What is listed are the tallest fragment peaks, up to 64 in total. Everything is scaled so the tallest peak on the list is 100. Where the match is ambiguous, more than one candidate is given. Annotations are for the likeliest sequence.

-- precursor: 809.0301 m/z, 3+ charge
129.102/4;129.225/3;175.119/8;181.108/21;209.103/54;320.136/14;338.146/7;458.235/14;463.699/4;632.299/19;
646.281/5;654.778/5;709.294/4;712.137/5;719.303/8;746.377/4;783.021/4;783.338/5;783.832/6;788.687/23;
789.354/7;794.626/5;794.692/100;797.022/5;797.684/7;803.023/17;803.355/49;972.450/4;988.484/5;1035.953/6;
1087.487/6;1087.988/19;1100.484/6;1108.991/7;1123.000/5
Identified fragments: y1 (175.119); y4 (458.235); y6 (632.299); y9 (988.484); y22(2+) (1108.991); b2 (209.103); b3 (338.146); b10(2+) (463.699); b14(2+) (654.778); b15(2+) (719.303); y21-NH3(2+) (1035.953); b3-H2O (320.136); b8-H2O (709.294); a2 (181.108); precursor-H2O(3+) (803.023); precursor-NH3(3+) (803.355)
Top hit: HAETSSGGQAASSHEQ[+0.9840]ARSSPGER
Posterior probability: 70%
Alternative assignments: HAETSSGGQAASSHEQAR[+0.9840]SSPGER (confidence 10%); HAETSSGGQAASSHEQARSSPGER selected as M+1 (confidence 5%); another sequence or form (confidence 15%)
Organism: Homo sapiens

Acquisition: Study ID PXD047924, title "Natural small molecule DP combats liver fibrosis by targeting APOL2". Organism(s): Homo sapiens. Recorded for this sample: strain: LX-2; material: hepatic stellate cell lysate (in vitro labeling); comparison: 10 µM DP-PT probe versus 10 µM DP-PT probe plus 50 µM DP. Protein digestion was performed with trypsin. Fragmentation: HCD; instrument: Q Exactive.